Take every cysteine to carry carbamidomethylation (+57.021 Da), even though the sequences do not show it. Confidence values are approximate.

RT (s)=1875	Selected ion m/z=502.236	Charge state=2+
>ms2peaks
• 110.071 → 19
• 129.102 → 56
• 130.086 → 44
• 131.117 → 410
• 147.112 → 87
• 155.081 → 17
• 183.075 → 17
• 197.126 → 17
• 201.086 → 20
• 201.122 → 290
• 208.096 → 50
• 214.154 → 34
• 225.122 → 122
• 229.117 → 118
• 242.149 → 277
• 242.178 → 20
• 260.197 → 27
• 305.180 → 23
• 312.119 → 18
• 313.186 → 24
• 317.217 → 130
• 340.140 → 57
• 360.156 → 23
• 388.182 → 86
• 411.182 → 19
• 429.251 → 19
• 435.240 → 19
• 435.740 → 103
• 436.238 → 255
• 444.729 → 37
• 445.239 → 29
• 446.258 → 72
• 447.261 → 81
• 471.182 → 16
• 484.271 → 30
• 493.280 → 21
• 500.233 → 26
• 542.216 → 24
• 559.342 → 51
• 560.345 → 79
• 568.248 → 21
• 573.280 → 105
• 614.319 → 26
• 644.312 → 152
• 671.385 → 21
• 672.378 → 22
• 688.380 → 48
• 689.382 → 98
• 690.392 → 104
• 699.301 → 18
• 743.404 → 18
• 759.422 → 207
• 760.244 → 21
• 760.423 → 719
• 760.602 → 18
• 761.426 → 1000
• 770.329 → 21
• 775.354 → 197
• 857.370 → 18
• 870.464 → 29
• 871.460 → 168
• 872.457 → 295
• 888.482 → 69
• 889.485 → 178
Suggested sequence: DLMAHMASK [99%]
Chemical formula: C41H70N12O13S2 | Calculated mass: 1002.4627 Da | Backbone bonds with an ion: 8 of 8 | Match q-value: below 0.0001 | Species: Homo sapiens | Peptide ends: one end was not made by the enzyme
Identified fragments: Imm-H 110.071, y1-H2O+ 129.102, y1-NH3+ 130.086, y1+ 147.112, a2+ 201.122, b2+ 229.117, y3+ 305.180, b3+ 360.156, y7++ 388.182, y8++ 444.729, b5+ 568.248, y5+ 573.280, y6+ 644.312, b6+ 699.301, b7+ 770.329, y7+ 775.354, b8+ 857.370

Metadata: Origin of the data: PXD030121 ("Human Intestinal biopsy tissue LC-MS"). Organism(s): Homo sapiens. Conditions of this sample: material: colon biopsy tissue; clinical group: severe ulcerative colitis; treatment: none (no infliximab history). The proteins had been digested by trypsin. The peptide ions were fragmented by HCD; the mass spectrometer was Orbitrap Exploris 480.